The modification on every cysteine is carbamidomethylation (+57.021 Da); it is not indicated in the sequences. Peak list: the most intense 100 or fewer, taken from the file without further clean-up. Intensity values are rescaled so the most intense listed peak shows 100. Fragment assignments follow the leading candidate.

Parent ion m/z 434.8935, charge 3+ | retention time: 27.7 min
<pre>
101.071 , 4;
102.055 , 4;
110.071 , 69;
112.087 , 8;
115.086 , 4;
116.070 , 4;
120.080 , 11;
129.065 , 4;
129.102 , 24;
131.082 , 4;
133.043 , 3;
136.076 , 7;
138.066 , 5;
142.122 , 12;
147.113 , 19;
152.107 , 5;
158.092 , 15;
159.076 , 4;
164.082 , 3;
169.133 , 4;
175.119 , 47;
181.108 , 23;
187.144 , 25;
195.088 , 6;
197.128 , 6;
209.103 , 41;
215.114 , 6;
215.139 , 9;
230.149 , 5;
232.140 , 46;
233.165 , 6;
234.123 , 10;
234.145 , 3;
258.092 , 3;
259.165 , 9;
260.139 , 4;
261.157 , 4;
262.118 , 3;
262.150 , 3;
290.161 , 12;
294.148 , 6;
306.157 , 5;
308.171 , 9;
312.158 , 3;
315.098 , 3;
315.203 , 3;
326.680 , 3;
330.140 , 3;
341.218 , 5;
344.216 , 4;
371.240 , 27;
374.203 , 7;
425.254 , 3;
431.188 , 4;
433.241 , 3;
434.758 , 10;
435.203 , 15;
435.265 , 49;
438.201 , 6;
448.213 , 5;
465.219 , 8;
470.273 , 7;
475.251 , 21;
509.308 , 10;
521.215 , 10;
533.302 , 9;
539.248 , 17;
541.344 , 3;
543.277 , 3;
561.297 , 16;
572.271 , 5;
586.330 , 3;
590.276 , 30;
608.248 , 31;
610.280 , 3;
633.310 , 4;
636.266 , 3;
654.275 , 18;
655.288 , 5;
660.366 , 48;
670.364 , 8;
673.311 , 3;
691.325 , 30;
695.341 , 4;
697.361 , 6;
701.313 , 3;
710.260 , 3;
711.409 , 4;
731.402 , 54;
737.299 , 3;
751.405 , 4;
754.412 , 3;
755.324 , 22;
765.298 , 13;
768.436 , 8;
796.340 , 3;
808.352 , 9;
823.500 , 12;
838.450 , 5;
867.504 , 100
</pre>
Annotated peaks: 175.119 = y1 +R, 232.140 = y2 +G, 533.302 = y5 +TVT, 670.364 = y6 +H, 838.450 = y8 +PA, 195.088 = b2 +HG, 465.219 = b5 +AAQ, 633.310 = b7 +PA, 158.092 = y1-NH3, 215.114 = y2-NH3, 326.680 = y6-H2O^2+, 306.157 = int(PAH), 101.071 = imm(Q), 110.071 = imm(H), 112.087 = imm(R-NH3)
Putative peptide: HGAAQPAHTVTGR
Estimated confidence: firm
Modifications: none; Monoisotopic mass: 1301.6589 Da; Precursor error: -0.2 ppm; Explained intensity: 20%; Backbone bonds with an ion: 6 of 12; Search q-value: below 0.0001; Observed mass: 1301.659 Da; Order taken from the database: H1-G2, A3-Q5, P6-A7, T9-T11
Another precursor seems to contribute: HAVLTDGR (2+), giving 209.103 = b2, 308.171 = b3, 448.213 = y4, 561.297 = y5, 660.366 = y6, 731.402 = y7

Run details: Proteolysis: trypsin. Instrument | Orbitrap Fusion Lumos.